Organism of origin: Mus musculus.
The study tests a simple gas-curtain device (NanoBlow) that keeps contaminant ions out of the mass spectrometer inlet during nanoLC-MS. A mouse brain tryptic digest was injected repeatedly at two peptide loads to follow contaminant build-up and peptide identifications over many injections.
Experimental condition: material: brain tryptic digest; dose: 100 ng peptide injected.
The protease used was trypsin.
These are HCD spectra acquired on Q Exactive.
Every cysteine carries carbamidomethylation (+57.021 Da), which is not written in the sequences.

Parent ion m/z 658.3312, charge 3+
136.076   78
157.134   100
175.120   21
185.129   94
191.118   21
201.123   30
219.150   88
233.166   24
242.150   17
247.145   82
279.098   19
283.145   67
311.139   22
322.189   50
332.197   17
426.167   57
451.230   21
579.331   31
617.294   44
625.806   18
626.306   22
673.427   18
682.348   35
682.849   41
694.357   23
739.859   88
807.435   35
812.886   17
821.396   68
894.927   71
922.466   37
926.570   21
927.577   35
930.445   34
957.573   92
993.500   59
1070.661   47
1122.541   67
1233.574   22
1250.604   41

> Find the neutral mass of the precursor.
From (m/z − 1.00728) × 3 we get 1971.972 Da.

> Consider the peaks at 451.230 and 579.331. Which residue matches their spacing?
Spacing 128.101 -> lysine (K), residue mass 128.095.

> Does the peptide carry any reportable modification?
The answer is no.

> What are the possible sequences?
{"LAFYDLQEADLDKEFR": 0.99}

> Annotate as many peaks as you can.
Imm-Y at 136.08 | a2 at 157.13 | y1 at 175.12 | b2 at 185.13 | int. LQ at 242.15 | int. YD at 279.10 | int. FY-CO at 283.15 | int. FY at 311.14 | y2 at 322.19 | b3 at 332.20 | int. FYD at 426.17 | y3 at 451.23 | y4 at 579.33 | y10-NH3^2 at 617.29 | y10^2 at 625.81 | y10^2 iso1 at 626.31 | y11^2 at 682.35 | y11^2 iso1 at 682.85 | y5 at 694.36 | y12^2 at 739.86 | y6 at 807.44 | y13-NH3^2 at 812.89 | y13^2 at 821.40 | y14^2 at 894.93 | y7 at 922.47 | y15^2 at 930.45 | y8 at 993.50 | y9 at 1122.54 | y10-NH3 at 1233.57 | y10 at 1250.60

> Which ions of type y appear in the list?
y1, y2, y3, y4, y5, y6, y7, y8, y9, y10, y11, y12, y13, y14 and y15.

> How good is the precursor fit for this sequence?
Calculated m/z 658.3265 implies an error of +7.1 ppm.